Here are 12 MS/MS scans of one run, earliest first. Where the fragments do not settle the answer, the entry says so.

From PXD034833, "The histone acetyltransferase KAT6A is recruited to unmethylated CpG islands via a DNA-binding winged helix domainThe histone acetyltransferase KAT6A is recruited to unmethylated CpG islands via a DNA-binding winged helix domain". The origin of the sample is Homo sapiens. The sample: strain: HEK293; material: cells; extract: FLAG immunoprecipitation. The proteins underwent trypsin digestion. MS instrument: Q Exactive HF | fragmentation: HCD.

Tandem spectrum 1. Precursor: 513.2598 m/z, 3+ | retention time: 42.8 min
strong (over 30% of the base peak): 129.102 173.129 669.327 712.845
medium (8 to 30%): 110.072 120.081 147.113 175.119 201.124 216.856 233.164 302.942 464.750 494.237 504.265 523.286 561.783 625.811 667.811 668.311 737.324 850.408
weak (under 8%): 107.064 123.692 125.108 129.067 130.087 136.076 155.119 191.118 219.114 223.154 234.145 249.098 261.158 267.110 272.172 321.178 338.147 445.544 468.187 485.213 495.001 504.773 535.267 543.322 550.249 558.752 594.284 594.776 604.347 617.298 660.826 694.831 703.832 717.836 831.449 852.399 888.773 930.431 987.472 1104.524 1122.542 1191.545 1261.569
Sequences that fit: {"LSSQDVLRCQSSSK": "confident, 99%"}
Fragment matches:
- 173.129: a2
- 712.845: y13^2
- 669.327: y12^2
- 129.102: y1-H2O
- 201.124: b2
- 561.783: y10^2
- 147.113: y1
- 625.811: y11^2
- 504.265: y9^2
- 130.087: y1-NH3
- 234.145: y2
- 703.832: y13-H2O^2
- 617.298: y11-NH3^2
- 321.178: y3

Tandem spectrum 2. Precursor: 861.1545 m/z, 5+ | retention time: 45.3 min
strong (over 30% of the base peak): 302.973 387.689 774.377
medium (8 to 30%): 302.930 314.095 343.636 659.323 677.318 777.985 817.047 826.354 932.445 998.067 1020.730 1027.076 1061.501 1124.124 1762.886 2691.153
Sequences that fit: {"SYPREYGSQEGKHDYDDSSEEQSAEDSYEASPGSETQR with an M+1 precursor": "unlikely, 20%", "SYPREYGSQEGKHDYDDSSEEQ[+0.9840]SAEDSYEASPGSETQR": "unlikely, 20%", "SYPREYGSQ[+0.9840]EGKHDYDDSSEEQSAEDSYEASPGSETQR": "unlikely, 20%", "something unlisted": "possible, 40%"}
Either deamidation, or the instrument picked a heavier isotope.
Fragment matches for the first candidate:
- 774.377: y7
- 387.689: y7^2
- 932.445: y9
- 677.318: y6
- 1061.501: y10
- 659.323: y6-H2O

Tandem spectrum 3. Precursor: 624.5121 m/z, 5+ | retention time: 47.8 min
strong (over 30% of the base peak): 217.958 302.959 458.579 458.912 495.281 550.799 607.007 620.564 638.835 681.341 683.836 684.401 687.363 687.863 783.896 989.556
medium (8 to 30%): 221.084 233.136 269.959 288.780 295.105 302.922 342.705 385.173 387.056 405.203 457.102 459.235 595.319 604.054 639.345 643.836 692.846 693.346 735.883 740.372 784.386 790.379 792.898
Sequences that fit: {"AKPLTSTSESHSGTLSC[+57.0215]PSAEPAHPLGELR with an M+1 precursor": "possible, 60%", "something unlisted": "possible, 40%"}
Fragment matches:
- 687.863: y13^2 13C
- 687.363: y13^2
- 684.401: y6
- 458.912: y13^3 13C
- 495.281: y9^2
- 989.556: y9
- 783.896: b16-H2O^2
- 458.579: y13^3
- 638.835: y12^2
- 550.799: y10-H2O^2
- 683.836: b14-H2O^2
- 693.346: b14^2 13C
- 692.846: b14^2
- 784.386: b16-NH3^2
- 385.173: internal PSAE
- 792.898: b16^2
- 342.705: y6^2
- 740.372: b15-H2O^2
- 595.319: y11^2

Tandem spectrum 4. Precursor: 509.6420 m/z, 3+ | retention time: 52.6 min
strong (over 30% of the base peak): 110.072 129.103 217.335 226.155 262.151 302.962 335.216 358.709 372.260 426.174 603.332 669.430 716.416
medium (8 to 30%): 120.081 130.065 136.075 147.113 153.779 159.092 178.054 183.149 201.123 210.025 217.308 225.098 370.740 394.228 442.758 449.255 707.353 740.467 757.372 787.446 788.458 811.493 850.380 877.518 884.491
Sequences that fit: {"K[+42.0470]MFPGLAAPSLPKK": "likely, 75%", "something unlisted": "unlikely, 25%"}
Fragment matches:
- 669.430: y6
- 603.332: b5
- 129.103: y1-H2O
- 716.416: b6
- 372.260: y3
- 335.216: y6^2
- 226.155: internal PK
- 358.709: b6^2
- 811.493: y8
- 394.228: b7^2
- 740.467: y7
- 120.081: imm(F)
- 147.113: y1
- 449.255: b3
- 201.123: internal SL
- 370.740: y7^2
- 787.446: b7

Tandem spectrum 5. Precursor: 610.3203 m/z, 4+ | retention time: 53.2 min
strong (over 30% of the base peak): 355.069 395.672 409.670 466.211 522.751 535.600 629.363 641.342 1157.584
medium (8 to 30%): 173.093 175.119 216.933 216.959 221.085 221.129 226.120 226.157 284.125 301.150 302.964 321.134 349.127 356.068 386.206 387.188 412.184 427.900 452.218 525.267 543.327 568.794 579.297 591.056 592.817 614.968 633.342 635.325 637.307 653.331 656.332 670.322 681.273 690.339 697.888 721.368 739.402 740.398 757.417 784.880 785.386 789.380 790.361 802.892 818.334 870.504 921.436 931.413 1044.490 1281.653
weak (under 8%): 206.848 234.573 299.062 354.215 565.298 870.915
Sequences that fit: {"GN[-17.0265]GHFQGHLLLPGEQIQPKQEK": "likely, 65%", "something unlisted": "unlikely, 35%"}
Fragment matches:
- 641.342: y11^2
- 629.363: y5
- 466.211: b9^2
- 409.670: b8^2
- 1157.584: b11
- 522.751: b10^2
- 818.334: b8
- 412.184: internal PGEQ
- 740.398: y6-NH3
- 284.125: internal PGE
- 579.297: b11^2
- 697.888: y12^2
- 427.900: y11^3
- 656.332: b13^2
- 525.267: internal PGEQI
- 681.273: b7
- 349.127: b4
- 1044.490: b10
- 785.386: b15^2 13C
- 387.188: y3-NH3
- 931.413: b9
- 870.504: y7
- 226.120: internal QP
- 386.206: y3-H2O
- 757.417: y6
- 739.402: y6-H2O
- 592.817: y10^2
- 784.880: b15^2
- 354.215: internal QPK

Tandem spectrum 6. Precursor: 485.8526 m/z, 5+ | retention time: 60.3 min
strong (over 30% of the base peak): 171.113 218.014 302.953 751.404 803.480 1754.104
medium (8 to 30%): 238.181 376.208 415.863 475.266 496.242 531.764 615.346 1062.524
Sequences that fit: {"KGSKVGDFGDAINWPTPGEIAHK with an M+1 precursor": "possible, 60%", "something unlisted": "possible, 40%"}
Fragment matches:
- 751.404: y7
- 531.764: b11^2
- 496.242: b10^2
- 376.208: y7^2
- 1062.524: b11
- 475.266: y9^2

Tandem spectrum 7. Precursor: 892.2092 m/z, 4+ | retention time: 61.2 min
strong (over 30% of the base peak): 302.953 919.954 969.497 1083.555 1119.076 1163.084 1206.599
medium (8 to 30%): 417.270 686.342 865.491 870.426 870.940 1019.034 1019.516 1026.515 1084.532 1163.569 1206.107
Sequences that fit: {"GGKTVNELQNLSSAEVVVPRDQTPDENDQVVVK with an M+1 precursor": "probable, 85%", "something unlisted": "unlikely, 15%"}
Fragment matches:
- 969.497: y17^2
- 919.954: y16^2
- 1206.599: y22^2 13C
- 1083.555: y19^2
- 1119.076: y20^2
- 1019.034: y18^2
- 686.342: b7
- 1206.107: y22^2
- 870.426: y15^2

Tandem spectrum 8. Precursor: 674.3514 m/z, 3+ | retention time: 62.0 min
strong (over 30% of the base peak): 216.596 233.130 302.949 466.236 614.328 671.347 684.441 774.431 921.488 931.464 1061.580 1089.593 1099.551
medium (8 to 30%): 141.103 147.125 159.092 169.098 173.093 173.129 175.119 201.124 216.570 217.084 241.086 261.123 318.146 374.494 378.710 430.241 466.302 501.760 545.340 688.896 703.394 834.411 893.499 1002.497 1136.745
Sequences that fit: {"GRLFQTAFPAPYGPSPASR with an M+1 precursor": "confident, 99%"}
Fragment matches:
- 931.464: y9
- 671.347: y7
- 466.236: y9^2
- 921.488: b8
- 1089.593: b10
- 614.328: y6
- 774.431: b7
- 233.130: internal PY-CO
- 1099.551: y11
- 834.411: y8
- 893.499: a8
- 261.123: internal PY
- 1002.497: y10
- 141.103: internal PA-CO
- 501.760: y10^2
- 378.710: b7-H2O^2
- 318.146: internal PYG
- 175.119: y1
- 430.241: y4
- 169.098: internal PA
- 703.394: b6
- 173.093: internal TA

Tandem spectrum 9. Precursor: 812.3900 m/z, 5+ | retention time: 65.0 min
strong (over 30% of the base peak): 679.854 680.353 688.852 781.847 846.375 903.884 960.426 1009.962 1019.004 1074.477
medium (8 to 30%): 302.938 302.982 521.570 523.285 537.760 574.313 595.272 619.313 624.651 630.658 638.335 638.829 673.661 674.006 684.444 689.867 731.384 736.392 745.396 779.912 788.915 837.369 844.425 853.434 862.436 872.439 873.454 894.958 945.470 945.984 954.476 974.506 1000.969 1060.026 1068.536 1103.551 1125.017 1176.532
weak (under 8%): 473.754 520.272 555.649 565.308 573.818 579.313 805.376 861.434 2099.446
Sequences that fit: {"RKHHNSSVVTETISETTEVLDEPFEDSDSERPMPR with an M+3 precursor": "confident, 99%"}
Fragment matches:
- 903.884: y15^2
- 781.847: y13^2
- 960.426: y16^2
- 1009.962: y17^2
- 846.375: y14^2
- 1019.004: b18^2
- 680.353: b12-NH3^2
- 688.852: b12^2
- 679.854: b12-H2O^2
- 1074.477: y18^2
- 853.434: b15^2
- 1125.017: y19^2
- 745.396: b13^2
- 736.392: b13-H2O^2
- 945.984: b17-NH3^2
- 638.335: b11^2
- 788.915: b14^2
- 779.912: b14-H2O^2
- 1068.536: b19^2
- 945.470: b17-H2O^2
- 872.439: y7
- 837.369: y14-H2O^2
- 521.570: y13^3
- 954.476: b17^2
- 537.760: y9^2
- 894.958: b16-H2O^2
- 1060.026: b19-NH3^2
- 844.425: b15-H2O^2
- 523.285: b9^2
- 1000.969: y17-H2O^2
- 595.272: y10^2
- 473.754: b8^2
- 565.308: b10-NH3^2
- 573.818: b10^2

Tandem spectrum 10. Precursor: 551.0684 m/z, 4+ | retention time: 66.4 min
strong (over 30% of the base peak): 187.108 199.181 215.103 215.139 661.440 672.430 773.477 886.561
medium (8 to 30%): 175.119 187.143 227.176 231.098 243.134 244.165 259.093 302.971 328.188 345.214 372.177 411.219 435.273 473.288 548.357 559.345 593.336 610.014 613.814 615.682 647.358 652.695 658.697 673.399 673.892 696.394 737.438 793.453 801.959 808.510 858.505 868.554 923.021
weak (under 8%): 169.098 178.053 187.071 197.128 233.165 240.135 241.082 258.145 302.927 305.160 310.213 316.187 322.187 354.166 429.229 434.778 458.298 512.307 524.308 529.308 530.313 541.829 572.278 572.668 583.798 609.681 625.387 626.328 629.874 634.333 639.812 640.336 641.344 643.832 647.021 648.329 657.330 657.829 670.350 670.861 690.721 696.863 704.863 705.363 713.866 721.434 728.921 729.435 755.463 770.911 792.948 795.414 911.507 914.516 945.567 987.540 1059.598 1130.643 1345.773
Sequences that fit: {"ILEEIEKSKANHFLILFR with an M+1 precursor": "confident, 99%"}
Fragment matches:
- 661.440: y5
- 199.181: a2
- 808.510: y6
- 696.394: y17^3
- 548.357: y4
- 658.697: y16^3
- 801.959: y13^2
- 673.399: y11^2
- 737.438: y12^2
- 227.176: b2
- 372.177: internal LEE
- 175.119: y1
- 858.505: y14^2
- 435.273: y3
- 923.021: y15^2
- 793.453: y13-NH3^2
- 473.288: y7^2
- 615.682: y15^3
- 572.668: y14^3
- 530.313: y8^2
- 945.567: y7
- 792.948: y13-H2O^2
- 629.874: y10^2
- 354.166: internal LEE-H2O
- 914.516: y15-NH3^2
- 322.187: y2
- 728.921: y12-NH3^2
- 1130.643: y9
- 1059.598: y8
- 1345.773: y11
- 987.540: y16^2
- 305.160: y2-NH3

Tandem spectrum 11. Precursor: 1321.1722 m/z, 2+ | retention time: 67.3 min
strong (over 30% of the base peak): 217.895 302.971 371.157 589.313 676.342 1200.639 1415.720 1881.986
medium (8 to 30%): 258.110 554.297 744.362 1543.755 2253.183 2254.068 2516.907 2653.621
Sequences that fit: {"SSTLPSADPQLQSQPSLNLSPVMSR with an M+1 precursor": "possible, 60%", "something unlisted": "possible, 40%"}
Fragment matches:
- 1200.639: y11
- 1881.986: y17
- 371.157: internal PSAD
- 1415.720: y13
- 589.313: y5
- 676.342: y6
- 258.110: b3-H2O
- 554.297: internal PQLQS

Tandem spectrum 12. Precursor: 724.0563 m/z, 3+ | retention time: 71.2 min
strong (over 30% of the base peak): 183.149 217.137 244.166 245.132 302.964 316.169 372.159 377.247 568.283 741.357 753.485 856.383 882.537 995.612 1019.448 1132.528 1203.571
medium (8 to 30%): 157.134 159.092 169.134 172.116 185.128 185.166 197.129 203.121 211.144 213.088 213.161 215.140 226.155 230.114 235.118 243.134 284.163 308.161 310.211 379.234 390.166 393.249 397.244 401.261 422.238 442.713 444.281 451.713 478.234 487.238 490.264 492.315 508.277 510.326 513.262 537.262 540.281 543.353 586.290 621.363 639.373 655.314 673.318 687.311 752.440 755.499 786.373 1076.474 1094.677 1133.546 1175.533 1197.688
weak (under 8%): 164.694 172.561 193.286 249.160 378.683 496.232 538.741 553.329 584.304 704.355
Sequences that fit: {"EIM[+15.9949]PVSTQACVIEPIVSIPK": "confident, 99%"}
Fragment matches:
- 316.169: internal CVI
- 753.485: y7
- 372.159: b3-H2O
- 244.166: y2
- 995.612: y9
- 882.537: y8
- 568.283: b5-H2O
- 377.247: y7^2
- 215.140: a2
- 243.134: b2
- 310.211: internal PIV
- 1076.474: b10
- 543.353: y5
- 397.244: internal PIVS
- 444.281: y4
- 586.290: b5
- 390.166: b3
- 655.314: b6-H2O
- 1094.677: y10
- 226.155: y2-H2O
- 1197.688: y11
- 513.262: internal PVSTQ
- 510.326: internal PIVSI
- 1175.533: b11
- 673.318: b6
- 584.304: internal PVSTQA